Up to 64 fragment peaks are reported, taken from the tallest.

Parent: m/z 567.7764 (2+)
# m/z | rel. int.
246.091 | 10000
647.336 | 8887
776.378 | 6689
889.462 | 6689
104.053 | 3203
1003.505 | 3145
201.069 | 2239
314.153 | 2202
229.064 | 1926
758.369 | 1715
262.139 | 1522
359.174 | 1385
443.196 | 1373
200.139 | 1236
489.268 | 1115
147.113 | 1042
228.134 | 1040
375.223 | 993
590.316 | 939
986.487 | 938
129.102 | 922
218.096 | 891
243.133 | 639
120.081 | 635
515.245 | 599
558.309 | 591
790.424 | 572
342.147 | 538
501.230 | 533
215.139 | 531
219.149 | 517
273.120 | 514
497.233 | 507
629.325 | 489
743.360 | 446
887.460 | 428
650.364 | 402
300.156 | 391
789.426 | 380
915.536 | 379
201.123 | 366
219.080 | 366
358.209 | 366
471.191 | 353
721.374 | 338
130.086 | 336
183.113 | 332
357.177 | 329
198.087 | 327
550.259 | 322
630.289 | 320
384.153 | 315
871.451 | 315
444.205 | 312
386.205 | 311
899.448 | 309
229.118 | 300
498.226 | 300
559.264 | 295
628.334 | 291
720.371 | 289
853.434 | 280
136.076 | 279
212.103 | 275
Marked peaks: 104.053 -> immonium M | 129.102 -> y(1)-H2O | 130.086 -> y(1)-NH3 | 147.113 -> y(1) | 200.139 -> int(NL-CO) | 201.123 -> int(LD-CO) | 215.139 -> int(LE-CO) | 218.096 -> a(2) | 228.134 -> int(NL) | 229.064 -> b(2)-NH3 | 229.118 -> int(LD) | 243.133 -> int(LE) | 246.091 -> b(2) | 262.139 -> y(2) | 273.120 -> int(GTN) | 300.156 -> int(LEG) | 342.147 -> b(3)-NH3 | 357.177 -> int(NLE) | 359.174 -> b(3) | 375.223 -> y(3) | 386.205 -> int(GTNL) | 471.191 -> b(4)-NH3 | 489.268 -> y(4) | 559.264 -> precursor-NH3 2+ | 590.316 -> y(5) | 629.325 -> y(6)-H2O | 647.336 -> y(6) | 758.369 -> y(7)-H2O | 776.378 -> y(7) | 871.451 -> y(8)-H2O | 889.462 -> y(8) | 986.487 -> y(9)-NH3 | 1003.505 -> y(9)
First choice: MNLEGTNLDK
Confidence: 99%
Close rivals: -
Modifications: none; Calculated monoisotopic mass: 1133.5387 Da; Precursor mass error: -0.4 ppm; Explained intensity: 78%; Bonds covered: 9 of 9; Measured neutral mass: 1133.538 Da

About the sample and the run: Sample details: run type: standard. Spectra were acquired by HCD fragmentation. Source: synthetic peptides.